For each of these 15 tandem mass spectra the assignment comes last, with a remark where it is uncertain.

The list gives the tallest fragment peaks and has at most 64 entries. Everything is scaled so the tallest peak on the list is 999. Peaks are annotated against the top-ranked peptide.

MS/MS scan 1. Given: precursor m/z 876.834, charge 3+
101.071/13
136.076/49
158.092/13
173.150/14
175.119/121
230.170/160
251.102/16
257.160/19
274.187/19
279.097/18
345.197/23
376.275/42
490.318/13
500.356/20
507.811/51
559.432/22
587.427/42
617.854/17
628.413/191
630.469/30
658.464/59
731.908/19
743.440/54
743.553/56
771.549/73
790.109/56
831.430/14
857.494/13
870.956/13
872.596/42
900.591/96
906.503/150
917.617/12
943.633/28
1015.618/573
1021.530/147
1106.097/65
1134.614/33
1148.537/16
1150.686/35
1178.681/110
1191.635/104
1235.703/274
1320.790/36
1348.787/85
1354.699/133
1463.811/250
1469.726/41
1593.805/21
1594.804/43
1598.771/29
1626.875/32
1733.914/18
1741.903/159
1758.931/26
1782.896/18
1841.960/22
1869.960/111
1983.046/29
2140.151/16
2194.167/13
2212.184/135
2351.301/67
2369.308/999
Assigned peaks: y1 175.119, y2 274.187, y4 500.356, y5 628.413, y6 743.440, y7 906.503, y8 1021.530, y9 1134.614, y10 1191.635, y11 1354.699, y12 1469.726, y13 1598.771, y15 1782.896, y16 2140.151, y1-NH3 158.092, y2-NH3 257.160, immonium Q 101.071, immonium Y 136.076, cleaved tag 230.170
Candidate sequences:
* [+229.1629]-TRK[+229.1629]ALEDYGIDYDQIIVR selected as M+2: fairly confident, 90%
Formula: C112[13C]8H194N28[15N]2O35
Observed mass: 2627.480 Da (M+2 peak)
Stretches of unproven order: T1-R2, A4-L5

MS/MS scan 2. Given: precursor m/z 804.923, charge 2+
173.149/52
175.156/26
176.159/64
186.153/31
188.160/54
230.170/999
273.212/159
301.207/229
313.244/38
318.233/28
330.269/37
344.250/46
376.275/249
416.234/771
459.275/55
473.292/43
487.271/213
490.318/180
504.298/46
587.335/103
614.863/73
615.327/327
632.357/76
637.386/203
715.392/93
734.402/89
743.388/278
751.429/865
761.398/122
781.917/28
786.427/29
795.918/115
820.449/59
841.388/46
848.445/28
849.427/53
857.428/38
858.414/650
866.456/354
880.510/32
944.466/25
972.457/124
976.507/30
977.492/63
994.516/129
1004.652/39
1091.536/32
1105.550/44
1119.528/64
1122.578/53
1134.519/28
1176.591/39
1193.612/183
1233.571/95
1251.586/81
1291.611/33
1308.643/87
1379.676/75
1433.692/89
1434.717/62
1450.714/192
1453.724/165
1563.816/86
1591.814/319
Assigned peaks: y1 376.275, y2 490.318, y3 637.386, y4 751.429, y5 866.456, y6 994.516, y7 1122.578, y8 1193.612, y9 1308.643, b1 301.207, b2 416.234, b3 487.271, b4 615.327, b5 743.388, b6 858.414, b7 972.457, b8 1119.528, b9 1233.571, y2-NH3 473.292, y4-NH3 734.402, y5-NH3 849.427, y6-NH3 977.492, y7-NH3 1105.550, y8-NH3 1176.591, y9-NH3 1291.611, b6-NH3 841.388, a1 273.212, a3 459.275, a4 587.335, a5 715.392, a7 944.466, a8 1091.536, precursor-H2O^2+ 795.918, cleaved tag 230.170
Candidate sequences:
* [+229.1629]-ADAQQN[+0.9840]NFNK[+229.1629]: confident, 99%
Formula: C63[13C]8H111N17[15N]2O23
From protein: Immunoglobulin G-binding protein A (spa, P0A015)
Observed mass: 1607.831 Da
Stretches of unproven order: none

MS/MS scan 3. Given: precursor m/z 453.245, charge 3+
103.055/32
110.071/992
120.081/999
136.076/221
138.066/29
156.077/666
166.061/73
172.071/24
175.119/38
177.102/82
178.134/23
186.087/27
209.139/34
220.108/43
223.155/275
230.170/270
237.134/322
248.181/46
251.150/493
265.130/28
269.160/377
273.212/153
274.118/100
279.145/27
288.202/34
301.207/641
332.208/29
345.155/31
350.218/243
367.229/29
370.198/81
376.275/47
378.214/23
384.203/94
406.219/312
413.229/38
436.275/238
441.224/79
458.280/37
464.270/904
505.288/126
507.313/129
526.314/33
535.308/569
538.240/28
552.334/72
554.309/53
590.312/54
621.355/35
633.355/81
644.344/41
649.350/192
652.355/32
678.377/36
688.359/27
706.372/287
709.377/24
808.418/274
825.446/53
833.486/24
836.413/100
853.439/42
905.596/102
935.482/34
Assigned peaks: y1 156.077, y2 269.160, y3 406.219, y4 505.288, y5 652.355, y6 709.377, b1 301.207, b2 464.270, b3 535.308, b4 649.350, b5 706.372, b6 853.439, y1-H2O 138.066, y2-H2O 251.150, b5-H2O 688.359, b6-NH3 836.413, b7-NH3 935.482, a1 273.212, a2 436.275, a3 507.313, a4 621.355, a5 678.377, a6 825.446, NG internal 172.071, AN internal 186.087, VH-CO internal 209.139, VH internal 237.134, VHL internal 350.218, FVH internal 384.203, GFVH internal 441.224, immonium H 110.071, immonium F 120.081, immonium Y 136.076, cleaved tag 230.170
Candidate sequences:
* [+229.1629]-AYANGFVHLH: confident, 99%
Formula: C61[13C]4H93N16[15N]O15
Observed mass: 1356.713 Da
Stretches of unproven order: none

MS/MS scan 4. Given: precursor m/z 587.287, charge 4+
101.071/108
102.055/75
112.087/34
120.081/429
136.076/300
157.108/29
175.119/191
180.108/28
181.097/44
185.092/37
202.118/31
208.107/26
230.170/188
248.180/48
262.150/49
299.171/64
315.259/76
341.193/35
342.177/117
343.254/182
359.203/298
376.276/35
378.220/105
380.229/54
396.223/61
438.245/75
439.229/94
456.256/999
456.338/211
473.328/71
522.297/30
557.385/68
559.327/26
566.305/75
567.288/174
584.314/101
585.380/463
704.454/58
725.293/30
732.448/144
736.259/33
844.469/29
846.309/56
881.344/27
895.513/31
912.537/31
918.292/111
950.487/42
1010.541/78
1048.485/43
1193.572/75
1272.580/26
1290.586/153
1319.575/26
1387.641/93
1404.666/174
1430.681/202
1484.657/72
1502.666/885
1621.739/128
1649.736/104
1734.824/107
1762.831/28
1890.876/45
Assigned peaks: y1 175.119, y2 262.150, y3 359.203, y3^2+ 180.108, y4 456.256, y5 584.314, y7 844.469, b1 343.254, b2 456.338, b3 585.380, b4 732.448, b5 895.513, b6 1048.485, b8 1290.586, b9 1387.641, b10 1502.666, b11 1649.736, b12 1762.831, b13 1890.876, y1-H2O 157.108, y3-H2O 341.193, y3-NH3 342.177, y4-H2O 438.245, y4-NH3 439.229, y5-H2O 566.305, y5-NH3 567.288, b8-H2O 1272.580, b10-H2O 1484.657, a1 315.259, a3 557.385, a4 704.454, a11 1621.739, a12 1734.824, PS internal 185.092, immonium Q 101.071, immonium E 102.055, immonium R-NH3 112.087, immonium F 120.081, immonium Y 136.076, cleaved tag 230.170
Candidate sequences:
* [+229.1629]-LLEFYDQNPDFIQPPSR, carrying a calcium ion in place of two protons (+37.947 Da) at an undetermined site: fairly confident, 90%
From protein: Methionine--tRNA ligase (metG, P67578)
Observed mass: 2345.119 Da

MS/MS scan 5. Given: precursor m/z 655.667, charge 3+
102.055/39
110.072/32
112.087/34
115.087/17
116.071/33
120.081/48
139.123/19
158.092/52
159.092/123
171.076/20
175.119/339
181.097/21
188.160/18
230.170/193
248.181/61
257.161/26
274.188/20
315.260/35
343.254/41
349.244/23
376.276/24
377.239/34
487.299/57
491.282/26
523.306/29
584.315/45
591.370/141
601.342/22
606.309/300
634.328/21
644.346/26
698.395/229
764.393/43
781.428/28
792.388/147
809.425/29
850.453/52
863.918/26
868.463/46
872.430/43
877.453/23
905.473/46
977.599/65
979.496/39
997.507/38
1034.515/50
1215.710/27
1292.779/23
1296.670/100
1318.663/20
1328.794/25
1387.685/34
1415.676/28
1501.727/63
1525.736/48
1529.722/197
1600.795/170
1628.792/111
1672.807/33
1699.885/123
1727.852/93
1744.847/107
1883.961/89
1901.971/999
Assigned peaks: y1 175.119, y2 274.188, y4 487.299, y5 601.342, y6 698.395, b1 377.239, b2 491.282, b3 606.309, b4 792.388, b5 905.473, b6 1034.515, y1-NH3 158.092, y2-NH3 257.161, y5-NH3 584.315, b12-H2O 1672.807, a1 349.244, a4 764.393, immonium E 102.055, immonium R-NH3 112.087, immonium F 120.081, immonium W 159.092, cleaved tag 230.170
Candidate sequences:
* [+229.1629]-FNDWLETMPNNVVR selected as M+1: confident, 99%
Formula: C85[13C]4H135N22[15N]O25S
Observed mass: 1963.979 Da (M+1 peak)
Stretches of unproven order: T7-M8, N11-V12

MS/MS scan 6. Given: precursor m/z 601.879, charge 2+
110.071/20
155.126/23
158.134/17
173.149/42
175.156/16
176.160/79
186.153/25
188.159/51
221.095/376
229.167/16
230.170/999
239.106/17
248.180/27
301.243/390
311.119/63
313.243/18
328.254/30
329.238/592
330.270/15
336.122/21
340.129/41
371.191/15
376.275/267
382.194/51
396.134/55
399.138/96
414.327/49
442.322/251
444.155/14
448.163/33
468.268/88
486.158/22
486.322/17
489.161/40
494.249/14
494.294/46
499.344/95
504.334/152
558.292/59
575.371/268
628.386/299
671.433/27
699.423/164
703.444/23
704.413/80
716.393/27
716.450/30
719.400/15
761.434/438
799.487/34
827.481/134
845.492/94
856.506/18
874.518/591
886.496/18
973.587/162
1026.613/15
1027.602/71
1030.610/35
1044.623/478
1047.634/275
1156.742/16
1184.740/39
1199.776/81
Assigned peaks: y1 376.275, y2 504.334, y3 575.371, y4 704.413, y5 761.434, y6 874.518, b1 329.238, b2 442.322, b3 499.344, b4 628.386, b5 699.423, b6 827.481, y2-H2O 486.322, y6-H2O 856.506, a1 301.243, a2 414.327, a5 671.433, a6 799.487, LGEA internal 371.191, cleaved tag 230.170
Candidate sequences:
* [+229.1629]-VLGEAQK[+229.1629]: confident, 99%
Formula: C48[13C]8H97N11[15N]2O15
Observed mass: 1201.743 Da
Stretches of unproven order: none

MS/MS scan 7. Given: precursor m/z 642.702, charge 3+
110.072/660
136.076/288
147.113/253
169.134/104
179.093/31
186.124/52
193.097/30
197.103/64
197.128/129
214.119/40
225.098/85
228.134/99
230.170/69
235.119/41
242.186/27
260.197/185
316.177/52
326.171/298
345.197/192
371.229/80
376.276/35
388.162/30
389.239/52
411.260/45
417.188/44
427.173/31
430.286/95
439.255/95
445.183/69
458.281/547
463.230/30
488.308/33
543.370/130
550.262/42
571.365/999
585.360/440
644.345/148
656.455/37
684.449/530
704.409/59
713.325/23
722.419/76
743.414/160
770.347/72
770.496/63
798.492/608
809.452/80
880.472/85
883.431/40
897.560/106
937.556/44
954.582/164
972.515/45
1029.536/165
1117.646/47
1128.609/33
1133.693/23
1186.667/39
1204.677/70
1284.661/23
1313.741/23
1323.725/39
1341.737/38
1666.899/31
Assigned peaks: y1 376.276, y4 704.409, b2 458.281, b4 644.345, b5 743.414, b6 880.472, a2 430.286, immonium H 110.072, cleaved tag 230.170
Candidate sequences:
* [+229.1629]-EVADVHLVENDVK[+229.1629] selected as M+1: fairly confident, 90%
Formula: C79[13C]8H143N19[15N]2O27
From protein: Aminodeoxychorismate lyase (EIH03_06400, A0AB37XVL4)
Observed mass: 1925.084 Da (M+1 peak)
Stretches of unproven order: E1-V2, A3-D4, L7-E9, N10-V12

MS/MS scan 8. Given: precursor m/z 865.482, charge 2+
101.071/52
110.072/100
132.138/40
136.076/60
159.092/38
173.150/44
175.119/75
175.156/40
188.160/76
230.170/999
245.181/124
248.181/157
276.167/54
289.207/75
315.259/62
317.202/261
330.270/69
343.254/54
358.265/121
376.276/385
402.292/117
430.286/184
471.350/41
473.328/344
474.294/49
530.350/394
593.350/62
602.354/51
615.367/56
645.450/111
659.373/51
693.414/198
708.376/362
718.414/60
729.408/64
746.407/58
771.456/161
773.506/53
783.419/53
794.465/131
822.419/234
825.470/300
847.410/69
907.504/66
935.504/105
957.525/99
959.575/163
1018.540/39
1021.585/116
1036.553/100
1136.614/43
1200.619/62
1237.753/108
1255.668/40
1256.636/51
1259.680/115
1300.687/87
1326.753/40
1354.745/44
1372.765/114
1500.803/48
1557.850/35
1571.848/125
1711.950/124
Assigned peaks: y1 376.276, y2 473.328, y3 530.350, y4 693.414, y5 794.465, y7 1021.585, y8 1136.614, b1 317.202, b2 430.286, b3 593.350, b4 708.376, b5 822.419, b6 935.504, b7 1036.553, b9 1256.636, y1-H2O 358.265, b7-H2O 1018.540, a1 289.207, a2 402.292, a6 907.504, immonium Y 136.076, cleaved tag 230.170
Candidate sequences:
* [+229.1629]-SIYDNITYGPK[+229.1629] selected as M+1: confident, 99%
Formula: C74[13C]8H127N15[15N]2O23
From protein: Phosphate import ATP-binding protein PstB (pstB, P69878)
Observed mass: 1728.949 Da (M+1 peak)
Stretches of unproven order: none

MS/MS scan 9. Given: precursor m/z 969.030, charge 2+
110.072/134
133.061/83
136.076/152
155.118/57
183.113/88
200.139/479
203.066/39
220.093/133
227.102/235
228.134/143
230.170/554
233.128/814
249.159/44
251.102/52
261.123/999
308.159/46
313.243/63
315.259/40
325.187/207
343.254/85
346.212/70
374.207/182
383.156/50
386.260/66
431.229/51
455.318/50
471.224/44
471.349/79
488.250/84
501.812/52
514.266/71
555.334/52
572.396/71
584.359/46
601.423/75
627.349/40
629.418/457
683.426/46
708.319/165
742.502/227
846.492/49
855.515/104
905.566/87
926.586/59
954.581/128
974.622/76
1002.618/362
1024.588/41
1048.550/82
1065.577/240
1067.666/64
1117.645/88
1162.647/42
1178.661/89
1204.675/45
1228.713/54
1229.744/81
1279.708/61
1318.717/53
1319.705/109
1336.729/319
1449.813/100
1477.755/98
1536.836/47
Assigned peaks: y1 133.061, y2 220.093, y3 383.156, y6 708.319, y7 1065.577, y8 1178.661, y9 1279.708, y10 1336.729, y11 1449.813, b2 228.134, b3 325.187, b4 488.250, b9 1229.744, y2-NH3 203.066, y7-NH3 1048.550, y10-H2O 1318.717, y10-NH3 1319.705, b3-NH3 308.159, b4-NH3 471.224, a2 200.139, LPY internal 374.207, PYIG internal 431.229, TLK[+229.1629] internal 572.396, K[+229.1629]PE internal 584.359, GTLK[+229.1629] internal 629.418, K[+229.1629]PEV internal 683.426, immonium Y 136.076, cleaved tag 230.170
Candidate sequences:
* NLPYIGTLK[+229.1629]PEVYSN: confident, 99%
Formula: C87[13C]4H142N19[15N]O26
From protein: Hypoxanthine-guanine phosphoribosyltransferase (hpt, P65827)
Observed mass: 1936.045 Da
Stretches of unproven order: N1-L2, P10-V12

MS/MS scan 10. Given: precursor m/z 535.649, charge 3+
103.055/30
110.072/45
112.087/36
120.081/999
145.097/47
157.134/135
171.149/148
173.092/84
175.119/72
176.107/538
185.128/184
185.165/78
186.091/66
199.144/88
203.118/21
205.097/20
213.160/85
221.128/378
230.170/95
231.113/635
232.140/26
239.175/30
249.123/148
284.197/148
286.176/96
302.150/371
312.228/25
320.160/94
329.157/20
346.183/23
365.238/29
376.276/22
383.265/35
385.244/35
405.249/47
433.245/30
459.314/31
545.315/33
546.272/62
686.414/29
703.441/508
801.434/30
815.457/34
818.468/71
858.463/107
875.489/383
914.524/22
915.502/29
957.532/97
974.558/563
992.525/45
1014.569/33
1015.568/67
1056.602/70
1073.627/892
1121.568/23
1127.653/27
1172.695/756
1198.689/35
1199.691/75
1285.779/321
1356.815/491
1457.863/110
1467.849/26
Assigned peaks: y1 175.119, y2 232.140, y3 346.183, y4 703.441, y5 818.468, y6 875.489, y7 974.558, y8 1073.627, y9 1172.695, y10 1285.779, y11 1356.815, y12 1457.863, b2 249.123, b3 320.160, b4 433.245, y3-NH3 329.157, y4-NH3 686.414, y5-NH3 801.434, y6-NH3 858.463, y7-NH3 957.532, y8-NH3 1056.602, b2-H2O 231.113, b3-H2O 302.150, a2 221.128, a4 405.249, TA-CO internal 145.097, AL-CO internal 157.134, VV-CO internal 171.149, TA internal 173.092, AL internal 185.128, LV-CO internal 185.165, VV internal 199.144, LV internal 213.160, ALV internal 284.197, TAL internal 286.176, LVV internal 312.228, ALVV internal 383.265, TALV internal 385.244, immonium R-NH3 112.087, immonium F 120.081, cleaved tag 230.170
Candidate sequences:
* FTALVVVGDK[+229.1629]NGR: confident, 99%
Formula: C69[13C]4H122N19[15N]O20
From protein: Small ribosomal subunit protein uS5 (rpsE, P66578)
Observed mass: 1603.925 Da
Stretches of unproven order: none

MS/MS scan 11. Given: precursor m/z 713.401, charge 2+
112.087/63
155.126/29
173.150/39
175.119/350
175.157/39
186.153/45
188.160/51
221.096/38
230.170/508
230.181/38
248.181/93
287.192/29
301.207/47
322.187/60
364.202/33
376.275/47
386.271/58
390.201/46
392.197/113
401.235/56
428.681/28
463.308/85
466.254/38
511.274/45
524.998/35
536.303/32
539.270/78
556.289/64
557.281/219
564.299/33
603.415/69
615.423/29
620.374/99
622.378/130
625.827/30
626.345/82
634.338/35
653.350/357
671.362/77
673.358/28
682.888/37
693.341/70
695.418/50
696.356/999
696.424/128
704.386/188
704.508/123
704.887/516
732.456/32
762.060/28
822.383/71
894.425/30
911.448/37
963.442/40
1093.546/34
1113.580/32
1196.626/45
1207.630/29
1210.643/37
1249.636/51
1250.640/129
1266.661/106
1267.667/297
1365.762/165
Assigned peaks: y1 175.119, y3 603.415, y4 732.456, b1 287.192, b2 401.235, b3 564.299, b4 693.341, b5 822.383, a3 536.303, precursor-NH3^2+ 704.386, immonium R-NH3 112.087, cleaved tag 230.170, precursor-NH3^2+ 13C 704.887
Candidate sequences:
* [+229.1629]-GNYEEAK[+229.1629]R selected as M+1: leaning, 70%
Observed mass: 1424.787 Da (M+1 peak)

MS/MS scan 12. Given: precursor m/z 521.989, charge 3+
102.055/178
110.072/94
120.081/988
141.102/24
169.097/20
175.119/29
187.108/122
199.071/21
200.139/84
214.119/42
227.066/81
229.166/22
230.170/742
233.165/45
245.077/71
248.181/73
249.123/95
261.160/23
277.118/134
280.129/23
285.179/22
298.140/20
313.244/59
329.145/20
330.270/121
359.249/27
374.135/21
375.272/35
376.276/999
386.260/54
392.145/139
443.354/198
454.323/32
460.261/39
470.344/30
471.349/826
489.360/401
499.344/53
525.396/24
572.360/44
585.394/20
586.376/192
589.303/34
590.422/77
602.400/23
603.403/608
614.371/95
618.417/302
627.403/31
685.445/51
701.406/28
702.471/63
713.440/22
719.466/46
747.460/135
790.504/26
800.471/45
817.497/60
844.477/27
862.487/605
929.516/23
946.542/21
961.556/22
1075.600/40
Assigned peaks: y1 376.276, y2 489.360, y3 603.403, y4 702.471, y5 817.497, y6 946.542, b2 471.349, b3 618.417, b4 747.460, b5 862.487, b6 961.556, b7 1075.600, y1-NH3 359.249, y3-H2O 585.394, y3-NH3 586.376, y4-NH3 685.445, y5-NH3 800.471, y6-NH3 929.516, b2-NH3 454.323, b5-H2O 844.477, a1 330.270, a2 443.354, a3 590.422, a4 719.466, VN internal 214.119, ED-H2O internal 227.066, LF-CO internal 233.165, ED internal 245.077, FE-CO internal 249.123, LF internal 261.160, FE internal 277.118, DVN internal 329.145, FED-H2O internal 374.135, FED internal 392.145, immonium E 102.055, immonium F 120.081, cleaved tag 230.170
Candidate sequences:
* [+229.1629]-KLFEDVNIK[+229.1629]: tentative, 60%
* K[+229.1629]LFEDVNIK[+229.1629]: doubtful, 35%
Observed mass: 1562.945 Da

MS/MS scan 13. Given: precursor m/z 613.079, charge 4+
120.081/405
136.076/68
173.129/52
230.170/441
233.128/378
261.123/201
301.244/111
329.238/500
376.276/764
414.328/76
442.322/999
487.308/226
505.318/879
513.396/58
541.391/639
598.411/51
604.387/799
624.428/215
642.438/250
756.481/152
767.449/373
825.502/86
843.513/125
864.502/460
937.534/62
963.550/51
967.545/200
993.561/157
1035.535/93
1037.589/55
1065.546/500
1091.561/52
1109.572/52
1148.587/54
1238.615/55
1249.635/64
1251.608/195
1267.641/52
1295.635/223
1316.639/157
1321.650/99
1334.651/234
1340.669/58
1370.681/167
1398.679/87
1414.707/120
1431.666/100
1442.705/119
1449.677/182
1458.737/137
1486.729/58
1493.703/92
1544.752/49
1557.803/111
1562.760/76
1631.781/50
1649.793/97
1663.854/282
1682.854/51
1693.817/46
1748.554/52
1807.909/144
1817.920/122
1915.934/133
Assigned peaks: y1 376.276, y2 505.318, y3 604.387, y4 767.449, y5 864.502, y10 1493.703, y12 1693.817, b1 329.238, b2 442.322, b3 541.391, b4 642.438, b5 756.481, b6 843.513, b9 1238.615, b11 1486.729, b13 1682.854, y2-H2O 487.308, b4-H2O 624.428, b6-H2O 825.502, b10-H2O 1321.650, a1 301.244, a2 414.328, a3 513.396, a11 1458.737, PY-CO internal 233.128, PY internal 261.123, immonium F 120.081, immonium Y 136.076, cleaved tag 230.170
Candidate sequences:
* [+229.1629]-VIVTNSIDETFVPYVEK[+229.1629] plus a calcium ion in place of two protons (+37.947 Da), site not determined: fairly confident, 90%
From protein: Pyruvate kinase (pyk, Q99TG5)
Observed mass: 2448.287 Da

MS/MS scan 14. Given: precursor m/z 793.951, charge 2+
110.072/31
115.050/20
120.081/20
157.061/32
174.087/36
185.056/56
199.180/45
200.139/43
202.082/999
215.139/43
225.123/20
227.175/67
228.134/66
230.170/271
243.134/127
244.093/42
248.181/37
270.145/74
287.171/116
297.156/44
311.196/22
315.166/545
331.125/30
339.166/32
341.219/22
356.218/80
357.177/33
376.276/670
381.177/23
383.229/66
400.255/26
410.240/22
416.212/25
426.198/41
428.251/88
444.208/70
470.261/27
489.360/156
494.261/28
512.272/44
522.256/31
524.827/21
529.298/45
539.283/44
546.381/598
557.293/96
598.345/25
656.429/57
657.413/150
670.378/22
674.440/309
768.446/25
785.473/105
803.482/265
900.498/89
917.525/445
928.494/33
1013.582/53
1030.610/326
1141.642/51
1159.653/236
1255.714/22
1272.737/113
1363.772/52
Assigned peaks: y1 376.276, y2 489.360, y3 546.381, y4 674.440, y5 803.482, y6 917.525, y7 1030.610, y8 1159.653, y9 1272.737, b2 202.082, b3 315.166, b4 428.251, b5 557.293, b6 670.378, y4-H2O 656.429, y4-NH3 657.413, y5-H2O 785.473, y6-NH3 900.498, y7-NH3 1013.582, y8-H2O 1141.642, y9-NH3 1255.714, b2-NH3 185.056, b3-H2O 297.156, b4-H2O 410.240, b5-H2O 539.283, a2 174.087, a3 287.171, a4 400.255, a5 529.298, IL-CO internal 199.180, NI-CO internal 200.139, LE-CO internal 215.139, LE-H2O internal 225.123, IL internal 227.175, NI internal 228.134, LE internal 243.134, NE internal 244.093, ELN-H2O internal 339.166, NIL internal 341.219, ILE internal 356.218, ELN internal 357.177, NILE internal 470.261, cleaved tag 230.170
Candidate sequences:
* SNILELNEQGIK[+229.1629]: confident, 99%
Formula: C66[13C]4H120N17[15N]O23
From protein: Fructose-bisphosphate aldolase class 1 (fda, P67472)
Observed mass: 1585.887 Da
Stretches of unproven order: S1-N2

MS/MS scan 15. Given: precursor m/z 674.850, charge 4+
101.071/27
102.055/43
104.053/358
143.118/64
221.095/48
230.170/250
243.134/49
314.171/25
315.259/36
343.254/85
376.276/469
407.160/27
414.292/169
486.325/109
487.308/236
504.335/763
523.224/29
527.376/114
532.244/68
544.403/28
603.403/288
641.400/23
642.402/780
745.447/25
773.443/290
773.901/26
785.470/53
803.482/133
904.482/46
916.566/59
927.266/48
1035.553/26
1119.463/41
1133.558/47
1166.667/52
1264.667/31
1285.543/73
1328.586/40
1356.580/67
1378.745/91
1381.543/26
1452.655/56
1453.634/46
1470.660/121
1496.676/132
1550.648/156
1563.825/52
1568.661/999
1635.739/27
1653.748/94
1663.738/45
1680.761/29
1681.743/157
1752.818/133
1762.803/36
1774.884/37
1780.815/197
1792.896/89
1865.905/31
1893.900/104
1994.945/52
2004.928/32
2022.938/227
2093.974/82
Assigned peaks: none made
Candidate sequences: not identified
Observed mass: 2695.371 Da

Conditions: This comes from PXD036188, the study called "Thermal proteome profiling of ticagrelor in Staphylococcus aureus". Taxon: Staphylococcus aureus. Protease used: trypsin. The spectra were recorded on Q Exactive.